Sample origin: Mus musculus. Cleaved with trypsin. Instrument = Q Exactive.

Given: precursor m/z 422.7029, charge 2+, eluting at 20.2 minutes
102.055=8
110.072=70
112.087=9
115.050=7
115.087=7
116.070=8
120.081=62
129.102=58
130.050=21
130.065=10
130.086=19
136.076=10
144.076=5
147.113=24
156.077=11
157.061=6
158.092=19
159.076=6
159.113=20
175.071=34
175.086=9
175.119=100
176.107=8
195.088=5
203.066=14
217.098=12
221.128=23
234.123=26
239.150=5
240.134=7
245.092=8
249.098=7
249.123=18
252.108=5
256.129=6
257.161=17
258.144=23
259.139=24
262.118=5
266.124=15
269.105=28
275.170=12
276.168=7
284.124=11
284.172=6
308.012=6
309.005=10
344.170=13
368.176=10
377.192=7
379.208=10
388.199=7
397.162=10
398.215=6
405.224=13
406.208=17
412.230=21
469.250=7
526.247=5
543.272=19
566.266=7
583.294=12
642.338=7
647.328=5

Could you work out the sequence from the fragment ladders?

With a charge of 2+, the precursor at m/z 422.7029 amounts to 843.391 Da as a neutral molecule.

y-ion series, C-terminus onward, starting at 19.018 (water plus a proton):
y1 147.113: +128.095 = K
y2 275.170: +128.057 = Q
y3 412.230: +137.060 = H
y4 543.272: +131.042 = M
y5 642.338: +99.066 = V
What remains between the final y ion and the whole peptide (MH+)? 202.06 = tentatively A + M, or D + S, order unknown

So far the sequence reads [202.06 Da]VMHQK, with masses in place of the unread parts.

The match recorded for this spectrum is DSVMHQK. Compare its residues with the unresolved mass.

DS accounts for the 202.06 gap (calc. 202.059).
Whole peptide: calculated 843.391 Da, measured 843.391.

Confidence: 98%
Interpreted peaks:
- imm. H, 110.072
- y1-H2O, 129.102
- y1-NH3, 130.086
- y1, 147.113
- a2, 175.071
- b2, 203.066
- y2-H2O, 257.161
- y2-NH3, 258.144
- y2, 275.170
- b3-H2O, 284.124
- int(VMH), 368.176
- int(MHQ), 397.162
- y3, 412.230
- y4-NH3, 526.247
- y4, 543.272
- y5, 642.338